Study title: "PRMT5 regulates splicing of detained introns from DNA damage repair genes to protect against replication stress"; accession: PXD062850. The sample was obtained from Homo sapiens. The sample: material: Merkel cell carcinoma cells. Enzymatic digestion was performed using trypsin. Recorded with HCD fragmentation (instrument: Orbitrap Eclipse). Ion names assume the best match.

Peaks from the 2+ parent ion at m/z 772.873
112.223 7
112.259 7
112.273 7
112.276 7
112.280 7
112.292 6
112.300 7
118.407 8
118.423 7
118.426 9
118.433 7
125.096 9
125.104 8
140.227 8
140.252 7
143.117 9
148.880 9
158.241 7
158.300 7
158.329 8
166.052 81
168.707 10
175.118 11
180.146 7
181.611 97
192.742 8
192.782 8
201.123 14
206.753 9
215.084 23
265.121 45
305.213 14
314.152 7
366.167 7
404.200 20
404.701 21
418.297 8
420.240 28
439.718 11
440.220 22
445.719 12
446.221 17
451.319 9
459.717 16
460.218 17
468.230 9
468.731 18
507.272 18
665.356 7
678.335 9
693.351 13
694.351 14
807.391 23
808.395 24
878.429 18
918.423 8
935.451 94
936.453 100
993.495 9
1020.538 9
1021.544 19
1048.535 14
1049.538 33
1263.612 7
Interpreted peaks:
166.052 y1
265.121 y2
366.167 y3
420.240 b1
507.272 b2
693.351 b3
807.391 b4
878.429 b5
935.451 b6
1048.535 b7
201.123 y2-CH4SO
918.423 b6-NH3
665.356 a3
1020.538 a7
305.213 intact tag
936.453 b6 M+1
Peptide candidates: {"(tmtpro)-DSWNAGIMTVM(ox)": "confident, 99%"}
Modifications: a TMTpro tag on the N-terminus and oxidation on M11
Formula: C60[13C]7H106N14[15N]2O21S2
Bonds covered: 10 of 10
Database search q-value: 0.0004
Organism: Homo sapiens
Measured neutral mass: 1543.731 Da
Termini: one end was not made by the enzyme
Order taken from the database: none